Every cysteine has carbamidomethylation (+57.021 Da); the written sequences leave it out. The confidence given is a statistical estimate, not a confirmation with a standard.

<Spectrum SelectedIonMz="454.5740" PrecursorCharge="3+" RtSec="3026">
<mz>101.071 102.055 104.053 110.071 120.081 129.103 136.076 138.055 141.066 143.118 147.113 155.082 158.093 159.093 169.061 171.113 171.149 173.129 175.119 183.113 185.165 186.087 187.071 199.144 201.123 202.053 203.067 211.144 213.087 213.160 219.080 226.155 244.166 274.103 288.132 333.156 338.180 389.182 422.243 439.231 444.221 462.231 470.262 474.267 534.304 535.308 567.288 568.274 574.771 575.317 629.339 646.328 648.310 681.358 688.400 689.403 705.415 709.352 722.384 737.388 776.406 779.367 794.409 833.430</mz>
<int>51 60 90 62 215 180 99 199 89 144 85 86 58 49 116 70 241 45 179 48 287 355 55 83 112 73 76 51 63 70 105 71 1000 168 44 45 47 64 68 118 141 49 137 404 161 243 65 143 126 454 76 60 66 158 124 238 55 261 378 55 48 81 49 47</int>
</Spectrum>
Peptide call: SIHTQPDIPEPK (prob. 0.99)
Modifications: none | Formula: C60H96N16O20 | Calculated monoisotopic mass: 1360.6987 Da | Precursor error: +1.1 ppm | Share of listed intensity explained: 27% | Backbone bonds with an ion: 8 of 11 | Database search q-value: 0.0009 | Observed mass: 1360.700 Da
Peak annotations:
y2 244.166
y1-H2O 129.103
precursor²⁺ 681.358
y4 470.262
b4 439.231
b2 201.123
y1 147.113
b7 779.367
y2-H2O 226.155
b5 567.288
Imm-H 110.071
b6-H2O 646.328
Imm-E 102.055
Imm-Q 101.071
b2-H2O 183.113
b3 338.180
a2 173.129

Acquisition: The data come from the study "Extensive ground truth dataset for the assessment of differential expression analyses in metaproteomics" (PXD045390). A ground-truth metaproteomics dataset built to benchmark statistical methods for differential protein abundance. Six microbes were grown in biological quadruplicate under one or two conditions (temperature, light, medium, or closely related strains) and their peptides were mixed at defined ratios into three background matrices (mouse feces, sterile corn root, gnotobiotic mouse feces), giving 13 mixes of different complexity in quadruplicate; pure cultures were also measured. The enzyme used for digestion was trypsin. The spectra come from Orbitrap Exploris 480, and fragmentation was by HCD.